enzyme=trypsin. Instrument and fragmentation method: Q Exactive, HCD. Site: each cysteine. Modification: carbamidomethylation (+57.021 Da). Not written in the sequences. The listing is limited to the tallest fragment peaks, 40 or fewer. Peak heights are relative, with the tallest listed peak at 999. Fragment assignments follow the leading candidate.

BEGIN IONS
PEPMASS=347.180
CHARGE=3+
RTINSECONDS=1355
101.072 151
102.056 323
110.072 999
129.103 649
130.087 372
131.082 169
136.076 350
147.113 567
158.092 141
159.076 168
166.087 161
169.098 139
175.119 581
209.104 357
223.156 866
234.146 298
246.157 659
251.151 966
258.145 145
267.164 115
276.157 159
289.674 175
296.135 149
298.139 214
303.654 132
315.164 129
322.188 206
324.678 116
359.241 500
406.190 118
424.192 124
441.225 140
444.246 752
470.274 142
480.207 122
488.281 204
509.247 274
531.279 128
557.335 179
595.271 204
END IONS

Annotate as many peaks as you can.
175.119: y_1; 246.157: y_2; 359.241: y_3; 488.281: y_4; 159.076: b_2; 296.135: b_3; 424.192: b_4; 158.092: y_1-NH3; 470.274: y_4-H2O; 406.190: b_4-H2O; 131.082: a_2; 101.072: imm. Q; 102.056: imm. E; 110.072: imm. H

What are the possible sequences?
SAHQQELAR (confidence 99%)

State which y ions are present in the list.
y1, y2, y3 and y4.